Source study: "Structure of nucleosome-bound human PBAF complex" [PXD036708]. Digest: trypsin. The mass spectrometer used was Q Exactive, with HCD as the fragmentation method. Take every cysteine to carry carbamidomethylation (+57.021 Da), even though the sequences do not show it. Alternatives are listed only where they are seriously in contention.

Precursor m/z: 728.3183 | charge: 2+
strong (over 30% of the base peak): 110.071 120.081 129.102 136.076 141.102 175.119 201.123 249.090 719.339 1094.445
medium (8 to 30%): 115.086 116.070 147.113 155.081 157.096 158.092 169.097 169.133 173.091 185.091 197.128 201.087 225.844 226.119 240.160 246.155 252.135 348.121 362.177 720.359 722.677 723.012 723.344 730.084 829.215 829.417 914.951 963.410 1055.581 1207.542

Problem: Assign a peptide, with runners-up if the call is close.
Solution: M[Oxidation]TIMEDYFAYR, 0.98

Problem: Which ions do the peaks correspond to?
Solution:
imm(F)	120.081
imm(Y)	136.076
y1-NH3+	158.092
y1+	175.119
b2-CH4SO+	185.091
b2+	249.090
b3+	362.177
y5+	719.339
y7+	963.410
y8+	1094.445
y9+	1207.542

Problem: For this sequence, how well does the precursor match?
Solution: The calculated m/z is 728.3178, so the error is +0.7 ppm.

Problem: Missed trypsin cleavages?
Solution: None.